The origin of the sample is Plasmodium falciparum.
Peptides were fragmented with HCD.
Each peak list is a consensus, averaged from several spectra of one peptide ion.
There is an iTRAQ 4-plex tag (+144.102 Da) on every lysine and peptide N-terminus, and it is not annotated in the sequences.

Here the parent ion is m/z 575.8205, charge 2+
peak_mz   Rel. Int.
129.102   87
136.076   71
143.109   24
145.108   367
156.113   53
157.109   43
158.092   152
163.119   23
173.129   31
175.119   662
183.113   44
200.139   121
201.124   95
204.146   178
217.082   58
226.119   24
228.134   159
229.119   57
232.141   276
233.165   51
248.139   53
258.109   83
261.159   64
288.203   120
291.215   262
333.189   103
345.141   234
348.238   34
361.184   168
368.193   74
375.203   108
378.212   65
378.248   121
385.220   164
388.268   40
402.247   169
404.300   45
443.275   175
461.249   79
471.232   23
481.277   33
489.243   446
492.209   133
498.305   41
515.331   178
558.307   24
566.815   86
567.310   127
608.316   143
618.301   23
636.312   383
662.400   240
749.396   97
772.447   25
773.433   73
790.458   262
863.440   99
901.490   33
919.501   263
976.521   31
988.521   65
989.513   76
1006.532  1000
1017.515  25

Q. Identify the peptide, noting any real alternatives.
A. SEQFINLR
How sure: 0.99

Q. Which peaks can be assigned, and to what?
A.
175.119 → y1 +R
288.203 → y2 +L
402.247 → y3 +N
515.331 → y4 +I
662.400 → y5 +F
790.458 → y6 +Q
919.501 → y7 +E
232.141 → b1 +S
361.184 → b2 +E
489.243 → b3 +Q
636.312 → b4 +F
749.396 → b5 +I
863.440 → b6 +N
976.521 → b7 +L
157.109 → y1-H2O
158.092 → y1-NH3
385.220 → y3-NH3
498.305 → y4-NH3
773.433 → y6-NH3
901.490 → y7-H2O
471.232 → b3-H2O
618.301 → b4-H2O
204.146 → a1
333.189 → a2
461.249 → a3
608.316 → a4
566.815 → precursor-H2O 2+
567.310 → precursor-NH3 2+
200.139 → int. IN-CO
228.134 → int. IN
233.165 → int. FI-CO
258.109 → int. EQ
261.159 → int. FI
375.203 → int. FIN
145.108 → whole tag

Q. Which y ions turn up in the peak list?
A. y1, y2, y3, y4, y5, y6 and y7.

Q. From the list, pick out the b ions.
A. b1, b2, b3, b4, b5, b6 and b7.

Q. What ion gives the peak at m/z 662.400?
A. The m/z 662.400 peak is y5, meaning the last 5 residues (FINLR), charge 1+.